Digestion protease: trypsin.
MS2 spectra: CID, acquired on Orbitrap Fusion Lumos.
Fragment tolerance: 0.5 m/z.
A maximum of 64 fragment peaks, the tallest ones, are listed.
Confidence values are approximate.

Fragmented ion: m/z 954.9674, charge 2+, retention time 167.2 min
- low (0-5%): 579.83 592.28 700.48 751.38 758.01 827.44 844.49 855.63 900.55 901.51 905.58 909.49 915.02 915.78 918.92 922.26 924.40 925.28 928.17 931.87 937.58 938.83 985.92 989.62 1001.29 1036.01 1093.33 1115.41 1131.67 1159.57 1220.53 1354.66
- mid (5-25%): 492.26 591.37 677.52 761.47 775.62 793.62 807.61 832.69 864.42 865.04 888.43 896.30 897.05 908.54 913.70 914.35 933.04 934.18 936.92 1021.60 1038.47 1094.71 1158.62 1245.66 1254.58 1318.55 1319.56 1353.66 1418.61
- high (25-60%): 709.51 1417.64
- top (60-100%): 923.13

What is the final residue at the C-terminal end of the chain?
Y, tyrosine.

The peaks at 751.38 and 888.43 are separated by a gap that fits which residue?
Observed difference: 137.05. Matching residue: histidine (H). Residue mass: 137.06.

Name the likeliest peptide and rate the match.
(tmt)-FVDGLM(ox)IHSGDPVNY, 0.99

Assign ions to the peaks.
y4 = 492.26, y7 = 751.38, y8 = 888.43, y12 = 1318.55, b3 = 591.37, b5 = 761.47, b6 = 908.54, b7 = 1021.60, b8 = 1158.62, b9 = 1245.66, b11 = 1417.64, b11++ = 709.51, b13++ = 807.61, b14++ = 864.42, b3 isotope = 592.28, b6 isotope = 909.49, b8 isotope = 1159.57, y12 isotope = 1319.56, b11 isotope = 1418.61

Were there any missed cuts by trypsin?
No missed sites.